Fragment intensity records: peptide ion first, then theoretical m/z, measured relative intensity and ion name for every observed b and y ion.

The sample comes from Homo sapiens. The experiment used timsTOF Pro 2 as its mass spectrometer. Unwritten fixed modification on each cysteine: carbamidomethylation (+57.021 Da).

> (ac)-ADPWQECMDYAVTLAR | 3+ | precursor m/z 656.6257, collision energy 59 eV
175.119: 467 = y1, 229.082: 515 = b2, 326.135: 388 = b3
359.240: 418 = y3, 460.288: 364 = y4, 559.356: 1000 = y5
630.393: 327 = y6, 769.315: 260 = b6, 793.457: 867 = y7
908.484: 406 = y8, 1039.524: 260 = y9, 1199.555: 255 = y10
1456.656: 73 = y12

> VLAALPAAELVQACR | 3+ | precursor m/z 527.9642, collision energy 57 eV
175.119: 475 = y1, 213.160: 678 = b2, 284.197: 958 = b3
335.150: 610 = y2, 355.234: 534 = b4, 406.187: 534 = y3
468.318: 585 = b5, 534.245: 975 = y4, 565.371: 491 = b6
633.314: 1000 = y5, 707.445: 432 = b8, 746.398: 966 = y6
875.440: 407 = y7, 946.477: 466 = y8, 1017.515: 491 = y9
1114.567: 424 = y10

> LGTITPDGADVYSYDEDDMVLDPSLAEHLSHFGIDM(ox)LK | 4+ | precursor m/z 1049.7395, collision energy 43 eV
147.113: 469 = y1, 171.113: 584 = b2, 272.160: 639 = b3
407.232: 354 = y3, 486.292: 477 = b5, 522.259: 69 = y4
588.808: 546 = y10²⁺, 692.365: 1000 = y6, 698.372: 362 = b7
757.377: 354 = y13²⁺, 826.430: 485 = b9, 839.433: 92 = y7
857.435: 469 = y15²⁺, 905.961: 516 = y16²⁺, 941.457: 177 = b10
963.475: 446 = y17²⁺, 976.492: 208 = y8, 1020.017: 623 = y18²⁺
1040.526: 385 = b11, 1063.524: 469 = y9, 1069.551: 154 = y19²⁺
1176.608: 315 = y10, 1203.589: 315 = b12, 1290.621: 246 = b13
1313.667: 315 = y11, 1442.710: 154 = y12, 1513.747: 100 = y13
1568.712: 477 = b15, 1713.863: 308 = y15, 1810.916: 185 = y16

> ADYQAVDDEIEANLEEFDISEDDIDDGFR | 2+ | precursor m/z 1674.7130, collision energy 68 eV
549.230: 193 = b5, 722.347: 737 = y6, 952.401: 1000 = y8
1081.443: 614 = y9, 1543.655: 491 = y13, 1547.686: 333 = b14

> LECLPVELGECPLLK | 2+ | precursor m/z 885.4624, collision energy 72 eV
243.134: 352 = b2, 260.197: 346 = y2, 373.281: 228 = y3
403.165: 970 = b3, 470.334: 505 = y4, 516.249: 178 = b4
630.364: 396 = y5, 712.370: 238 = b6, 759.407: 223 = y6
816.428: 272 = y7, 929.512: 144 = y8, 954.496: 45 = b8
1058.555: 480 = y9, 1140.561: 54 = b10, 1157.623: 149 = y10
1254.676: 1000 = y11, 1300.591: 262 = b11, 1367.760: 183 = y12
1527.791: 257 = y13, 1656.833: 124 = y14

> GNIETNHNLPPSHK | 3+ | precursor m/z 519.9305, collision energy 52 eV
284.172: 869 = y2, 285.156: 881 = b3, 371.204: 548 = y3
468.257: 1000 = y4, 565.309: 726 = y5, 678.393: 119 = y6
792.436: 298 = y7

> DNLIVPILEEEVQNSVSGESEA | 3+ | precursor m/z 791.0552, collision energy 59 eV
230.077: 1000 = b2, 343.161: 421 = b3, 456.245: 511 = b4
555.314: 466 = b5, 579.226: 451 = y6, 652.366: 233 = b6
678.294: 353 = y7, 765.326: 436 = y8, 765.451: 436 = b7
1816.845: 368 = y17

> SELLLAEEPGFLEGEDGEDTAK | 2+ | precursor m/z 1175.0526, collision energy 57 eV
147.113: 491 = y1, 217.082: 750 = b2, 218.150: 698 = y2
319.198: 578 = y3, 330.166: 379 = b3, 443.250: 638 = b4
556.334: 302 = b5, 563.267: 310 = y5, 620.289: 707 = y6
627.371: 836 = b6, 735.316: 371 = y7, 864.358: 354 = y8
885.456: 604 = b8, 921.380: 1000 = y9, 1050.422: 655 = y10
1163.506: 646 = y11, 1367.596: 78 = y13, 1464.649: 414 = y14
1593.692: 190 = y15, 1722.734: 207 = y16, 1793.771: 466 = y17